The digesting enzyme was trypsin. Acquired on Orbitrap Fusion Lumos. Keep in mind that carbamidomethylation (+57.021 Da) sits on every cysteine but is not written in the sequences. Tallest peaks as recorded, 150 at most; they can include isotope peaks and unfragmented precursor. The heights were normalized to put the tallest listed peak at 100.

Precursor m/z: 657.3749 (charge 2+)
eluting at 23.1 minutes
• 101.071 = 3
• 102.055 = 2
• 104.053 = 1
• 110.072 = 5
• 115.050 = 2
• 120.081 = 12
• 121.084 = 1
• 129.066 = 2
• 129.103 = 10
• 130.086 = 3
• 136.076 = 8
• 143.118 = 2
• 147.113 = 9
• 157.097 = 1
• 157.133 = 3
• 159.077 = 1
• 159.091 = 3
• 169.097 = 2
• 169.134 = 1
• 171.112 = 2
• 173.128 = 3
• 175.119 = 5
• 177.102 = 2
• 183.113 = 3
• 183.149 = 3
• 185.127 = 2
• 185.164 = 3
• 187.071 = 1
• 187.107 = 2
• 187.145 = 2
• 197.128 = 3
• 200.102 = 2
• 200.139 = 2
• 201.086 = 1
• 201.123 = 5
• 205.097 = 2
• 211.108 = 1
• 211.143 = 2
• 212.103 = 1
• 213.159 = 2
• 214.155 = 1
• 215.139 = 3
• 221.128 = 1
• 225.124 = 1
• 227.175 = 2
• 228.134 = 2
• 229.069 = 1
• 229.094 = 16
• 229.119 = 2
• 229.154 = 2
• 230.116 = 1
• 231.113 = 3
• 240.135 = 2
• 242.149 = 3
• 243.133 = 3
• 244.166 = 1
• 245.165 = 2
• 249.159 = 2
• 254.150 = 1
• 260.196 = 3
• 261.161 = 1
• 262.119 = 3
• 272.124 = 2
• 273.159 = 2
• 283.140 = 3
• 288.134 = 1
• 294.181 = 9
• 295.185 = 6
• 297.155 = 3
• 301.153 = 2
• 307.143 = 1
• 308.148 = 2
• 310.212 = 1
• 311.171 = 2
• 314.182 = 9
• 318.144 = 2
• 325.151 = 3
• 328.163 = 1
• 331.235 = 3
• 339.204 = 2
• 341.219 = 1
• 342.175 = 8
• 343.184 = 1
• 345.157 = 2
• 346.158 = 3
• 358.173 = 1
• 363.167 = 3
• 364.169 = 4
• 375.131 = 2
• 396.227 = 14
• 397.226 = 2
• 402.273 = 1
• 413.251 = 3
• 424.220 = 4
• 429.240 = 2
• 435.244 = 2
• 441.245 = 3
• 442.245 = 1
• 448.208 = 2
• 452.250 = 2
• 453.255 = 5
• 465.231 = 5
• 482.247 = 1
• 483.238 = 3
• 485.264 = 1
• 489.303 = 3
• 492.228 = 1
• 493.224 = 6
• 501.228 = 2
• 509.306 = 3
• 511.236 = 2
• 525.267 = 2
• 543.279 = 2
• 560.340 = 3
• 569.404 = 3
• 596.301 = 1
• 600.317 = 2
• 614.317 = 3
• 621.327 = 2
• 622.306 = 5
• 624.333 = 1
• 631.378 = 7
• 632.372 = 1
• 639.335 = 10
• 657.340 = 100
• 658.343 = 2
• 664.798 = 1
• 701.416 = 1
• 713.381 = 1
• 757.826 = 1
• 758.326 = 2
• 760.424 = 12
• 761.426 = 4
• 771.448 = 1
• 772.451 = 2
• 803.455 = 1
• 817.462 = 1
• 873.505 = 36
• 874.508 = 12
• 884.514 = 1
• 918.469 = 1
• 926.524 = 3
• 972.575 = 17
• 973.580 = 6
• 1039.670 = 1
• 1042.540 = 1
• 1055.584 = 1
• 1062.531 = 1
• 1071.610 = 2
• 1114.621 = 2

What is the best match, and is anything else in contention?
GGNLVLEAASAALK (high, 99%)

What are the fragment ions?
102.055 immonium E, 115.050 b2, 129.103 y1-H2O, 130.086 y1-NH3, 147.113 y1, 212.103 AAS-H2O internal, 229.094 b3, 230.116 AAS internal, 260.196 y2, 272.124 EAA internal, 301.153 AASA internal, 314.182 a4, 325.151 b4-NH3, 331.235 y3, 342.175 b4, 402.273 y4, 413.251 a5, 424.220 b5-NH3, 441.245 b5, 442.245 b5 13C, 489.303 y5, 560.340 y6, 631.378 y7, 760.424 y8, 761.426 y8 13C, 873.505 y9, 874.508 y9 13C, 972.575 y10, 973.580 y10 13C

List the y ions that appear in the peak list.
y1, y2, y3, y4, y5, y6, y7, y8, y9 and y10.